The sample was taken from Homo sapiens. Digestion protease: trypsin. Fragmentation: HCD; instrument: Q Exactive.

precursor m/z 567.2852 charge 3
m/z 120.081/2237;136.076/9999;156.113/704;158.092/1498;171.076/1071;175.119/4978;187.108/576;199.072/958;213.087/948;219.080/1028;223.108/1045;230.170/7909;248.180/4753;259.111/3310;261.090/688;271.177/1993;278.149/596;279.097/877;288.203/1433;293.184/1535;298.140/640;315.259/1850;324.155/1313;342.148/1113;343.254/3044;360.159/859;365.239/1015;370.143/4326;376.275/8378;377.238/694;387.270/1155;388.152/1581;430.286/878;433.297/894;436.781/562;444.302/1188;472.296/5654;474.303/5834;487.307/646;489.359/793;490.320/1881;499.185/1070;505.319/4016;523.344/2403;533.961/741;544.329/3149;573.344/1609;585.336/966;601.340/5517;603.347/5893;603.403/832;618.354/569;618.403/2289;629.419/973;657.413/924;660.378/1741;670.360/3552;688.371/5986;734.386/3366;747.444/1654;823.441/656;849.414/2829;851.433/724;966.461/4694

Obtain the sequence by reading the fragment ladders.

The neutral mass calculated from the precursor m/z 567.2852 and charge 3+ is 1698.834 Da.

y ions, from the C-terminus, starting at water plus a proton (19.018):
y1 175.119: +156.101 = R
y2 288.203: +113.084 = L/I
y3 387.270: +99.067 = V
y4 474.303: +87.033 = S
y5 603.347: +129.044 = E
y6 734.386: +131.039 = M
y7 849.414: +115.028 = D
What remains between the final y ion and the whole peptide (MH+)? 850.43 = a gap (residues unknown)

The b series goes from the N-terminus, and its starting value is a proton (1.007):
b1 343.254: +342.247 = L/I with the terminal +229.16
b2 472.296: +129.042 = E
b3 601.340: +129.044 = E
b4 688.371: +87.031 = S
b5 851.433: +163.062 = Y
b6 966.461: +115.028 = D

This spectrum was matched to (tmt)-LEESYDMESVLR, which has a computed mass of 1698.834 Da. Caveat: nothing in these steps tells L from I.

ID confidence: confident
What each peak is: 136.076 imm Y, 158.092 y_1-17, 175.119 y_1, 187.108 int(SV), 230.170 cleaved tag, 261.090 int(ME), 271.177 y_2-17, 279.097 int(YD), 288.203 y_2, 315.259 a_1, 343.254 b_1, 387.270 y_3, 444.302 a_2, 472.296 b_2, 474.303 y_4, 573.344 a_3, 585.336 y_5-18, 601.340 b_3, 603.347 y_5, 660.378 a_4, 670.360 b_4-18, 688.371 b_4, 734.386 y_6, 823.441 a_5, 849.414 y_7, 851.433 b_5, 966.461 b_6